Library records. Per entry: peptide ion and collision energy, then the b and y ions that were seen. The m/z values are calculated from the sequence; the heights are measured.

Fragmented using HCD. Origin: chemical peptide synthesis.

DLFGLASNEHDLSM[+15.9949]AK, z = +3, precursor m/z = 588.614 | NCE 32
147.11 : 37 y1+,
218.15 : 21 y2+,
229.12 : 91 b2+,
365.19 : 6 y3+,
376.19 : 10 b3+,
409.20 : 10 y7++,
433.21 : 20 b4+,
452.22 : 16 y4+,
473.72 : 3 y8++,
530.74 : 13 y9++,
542.76 : 13 b10++,
546.29 : 7 b5+,
565.30 : 18 y5+,
574.26 : 52 y10++,
609.77 : 92 y11++,
617.33 : 5 b6+,
666.32 : 32 y12++,
680.33 : 20 y6+,
694.83 : 100 y13++,
704.36 : 23 b7+,
768.36 : 65 y14++,
817.39 : 27 y7+,
818.40 : 12 b8+,
946.43 : 9 y8+,
947.45 : 6 b9+,
1060.47 : 8 y9+,
1084.51 : 8 b10+,
1147.50 : 16 y10+,
1218.54 : 10 y11+

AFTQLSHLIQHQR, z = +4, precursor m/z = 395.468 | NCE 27
175.12 : 41 y1+,
219.11 : 20 b2+,
303.18 : 17 y2+,
311.18 : 5 y7+++,
341.19 : 7 y5++,
377.88 : 7 y9+++,
397.74 : 13 y6++,
440.24 : 34 y3+,
454.25 : 33 y11+++,
466.26 : 48 y7++,
509.78 : 57 y8++,
566.32 : 100 y9++,
568.30 : 43 y4+,
630.35 : 15 y10++,
680.88 : 25 y11++,
681.38 : 70 y5+,
794.46 : 35 y6+,
931.52 : 7 y7+

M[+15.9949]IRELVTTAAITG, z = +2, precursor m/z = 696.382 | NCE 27
177.09 : 28 y2+,
290.17 : 9 y3+,
361.21 : 2 y4+,
379.72 : 3 b6++,
417.23 : 1 b3+,
430.24 : 5 b7++,
432.25 : 1 y5+,
480.76 : 20 b8++,
516.28 : 63 b9++,
533.29 : 1 y6+,
551.80 : 68 b10++,
608.34 : 6 b11++,
634.34 : 1 y7+,
658.87 : 51 b12++,
659.35 : 29 b5+,
758.42 : 16 b6+,
859.47 : 8 b7+,
960.52 : 8 b8+,
1031.56 : 20 b9+,
1102.59 : 100 b10+,
1215.68 : 18 b11+

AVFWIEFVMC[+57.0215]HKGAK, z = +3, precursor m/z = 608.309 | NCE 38
147.11 : 56 y1+,
171.11 : 94 b2+,
218.15 : 7 y2+,
275.17 : 42 y3+,
318.18 : 19 b3+,
403.27 : 41 y4+,
416.20 : 17 y7++,
465.74 : 17 y8++,
504.26 : 10 b4+,
539.27 : 30 y9++,
540.33 : 50 y5+,
603.79 : 24 y10++,
660.33 : 33 y11++,
700.36 : 54 y6+,
753.37 : 11 y12++,
831.40 : 100 y7+,
930.46 : 53 y8+,
1077.53 : 62 y9+,
1206.58 : 58 y10+,
1319.66 : 34 y11+

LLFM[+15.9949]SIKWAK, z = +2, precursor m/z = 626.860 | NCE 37
147.11 : 79 y1+,
218.15 : 40 y2+,
227.18 : 100 b2+,
374.24 : 13 b3+,
404.23 : 69 y3+,
440.24 : 21 y7++,
513.78 : 49 y8++,
532.32 : 51 y4+,
570.32 : 15 y9++,
645.41 : 22 y5+,
732.44 : 74 y6+,
879.48 : 33 y7+,
1026.54 : 37 y8+

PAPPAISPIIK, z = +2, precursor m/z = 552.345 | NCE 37
147.11 : 52 y1+,
169.10 : 62 b2+,
260.20 : 25 y2+,
266.15 : 9 b3+,
419.77 : 69 y8++,
468.30 : 100 y9++,
470.33 : 27 y4+,
557.37 : 21 y5+,
670.45 : 19 y6+,
741.49 : 24 y7+,
838.54 : 60 y8+,
935.59 : 16 y9+

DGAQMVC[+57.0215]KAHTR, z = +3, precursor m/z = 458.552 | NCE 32
173.06 : 94 b2+,
175.12 : 44 y1+,
244.09 : 32 b3+,
276.17 : 20 y2+,
306.68 : 8 y5++,
386.70 : 73 y6++,
413.23 : 35 y3+,
436.23 : 72 y7++,
484.26 : 48 y4+,
501.75 : 100 y8++,
565.78 : 59 y9++,
601.30 : 34 y10++,
612.36 : 28 y5+,
629.81 : 16 y11++,
772.39 : 49 y6+,
871.46 : 19 y7+

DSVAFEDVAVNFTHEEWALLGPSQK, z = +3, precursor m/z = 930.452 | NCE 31
147.11 : 11 y1+,
203.07 : 21 b2+,
302.13 : 90 b3+,
373.17 : 51 b4+,
459.26 : 40 y4+,
516.28 : 100 y5+,
629.36 : 45 y6+,
742.45 : 20 y7+,
813.48 : 19 y8+,
878.94 : 35 y15++,
928.47 : 15 y16++,
963.99 : 61 y17++,
1013.52 : 37 y18++,
1071.04 : 54 y19++,
1135.56 : 61 y20++,
1209.09 : 75 y21++,
1244.61 : 68 y22++,
1257.65 : 13 y11+,
1394.71 : 20 y12+,
1642.82 : 12 y14+,
1756.87 : 18 y15+

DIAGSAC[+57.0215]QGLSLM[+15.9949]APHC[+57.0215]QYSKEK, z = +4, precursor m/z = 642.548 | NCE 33
147.11 : 27 y1+,
229.12 : 82 b2+,
276.16 : 9 y2+,
300.16 : 23 b3+,
357.18 : 14 b4+,
404.25 : 12 y3+,
444.21 : 10 b5+,
491.28 : 9 y4+,
540.25 : 12 y8++,
588.78 : 34 y9++,
624.30 : 32 y10++,
654.35 : 11 y5+,
697.81 : 39 y11++,
754.36 : 44 y12++,
782.40 : 10 y6+,
797.87 : 100 y13++,
854.41 : 31 y14++,
860.36 : 16 b9+,
882.92 : 72 y15++,
946.95 : 17 y16++,
1176.55 : 27 y9+,
1247.58 : 12 y10+

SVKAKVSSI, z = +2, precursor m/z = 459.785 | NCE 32
132.10 : 22 y1+,
187.11 : 34 b2+,
219.13 : 30 y2+,
306.17 : 6 y3+,
307.21 : 1 b6++,
315.20 : 4 b3+,
350.72 : 4 b7++,
366.73 : 71 y7++,
386.24 : 21 b4+,
394.24 : 8 b8++,
405.23 : 4 y4+,
416.27 : 11 y8++,
514.33 : 20 b5+,
533.33 : 20 y5+,
604.37 : 68 y6+,
613.40 : 12 b6+,
700.44 : 8 b7+,
732.46 : 100 y7+,
787.47 : 5 b8+,
831.53 : 1 y8+

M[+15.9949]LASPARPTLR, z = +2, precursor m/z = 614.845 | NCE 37
175.12 : 100 y1+,
261.13 : 14 b2+,
332.16 : 9 b3+,
405.75 : 21 y7++,
449.27 : 12 y8++,
484.79 : 8 y9++,
486.30 : 24 y4+,
541.33 : 26 y10++,
810.49 : 8 y7+,
968.56 : 7 y9+

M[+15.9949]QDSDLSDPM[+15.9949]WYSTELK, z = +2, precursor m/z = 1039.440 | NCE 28
147.11 : 6 y1+,
260.20 : 12 y2+,
276.10 : 39 b2+,
389.24 : 9 y3+,
391.13 : 28 b3+,
478.16 : 15 b4+,
490.29 : 11 y4+,
577.32 : 46 y5+,
585.78 : 2 y9++,
593.19 : 39 b5+,
706.27 : 26 b6+,
740.38 : 34 y6+,
793.30 : 12 b7+,
908.33 : 41 b8+,
926.46 : 19 y7+,
965.92 : 1 y16++,
1073.50 : 4 y8+,
1152.42 : 4 b10+,
1170.55 : 100 y9+,
1285.58 : 33 y10+,
1338.50 : 4 b11+,
1372.61 : 49 y11+,
1485.69 : 11 y12+,
1501.56 : 3 b12+,
1600.72 : 6 y13+,
1687.75 : 6 y14+,
1802.78 : 4 y15+

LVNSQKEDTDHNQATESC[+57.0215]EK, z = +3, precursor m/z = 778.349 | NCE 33
147.11 : 25 y1+,
213.16 : 64 b2+,
276.16 : 14 y2+,
327.20 : 26 b3+,
414.23 : 13 b4+,
436.19 : 14 y3+,
523.22 : 44 y4+,
542.29 : 7 b5+,
602.26 : 49 y10++,
634.30 : 24 b11++,
652.26 : 23 y5+,
691.32 : 48 b12++,
710.29 : 29 y12++,
753.31 : 59 y6+,
755.35 : 25 b13++,
767.81 : 15 y13++,
790.87 : 18 b14++,
799.43 : 8 b7+,
824.35 : 72 y7+,
832.33 : 40 y14++,
896.38 : 65 y15++,
905.91 : 7 b16++,
914.46 : 18 b8+,
952.40 : 60 y8+,
960.41 : 5 y16++,
1003.92 : 46 y17++,
1060.94 : 100 y18++,
1066.45 : 54 y9+,
1130.53 : 33 b10+,
1203.51 : 19 y10+,
1267.59 : 4 b11+

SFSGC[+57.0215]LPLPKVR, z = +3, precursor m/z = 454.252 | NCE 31
175.12 : 5 y1+,
235.11 : 12 b2+,
250.17 : 3 y4++,
274.19 : 1 y2+,
306.71 : 1 y5++,
322.14 : 1 b3+,
355.24 : 13 y6++,
402.28 : 2 y3+,
411.78 : 7 y7++,
491.80 : 4 y8++,
499.34 : 30 y4+,
520.31 : 6 y9++,
539.19 : 1 b5+,
563.82 : 23 y10++,
612.42 : 4 y5+,
637.36 : 1 y11++,
709.47 : 100 y6+,
822.56 : 9 y7+,
982.59 : 1 y8+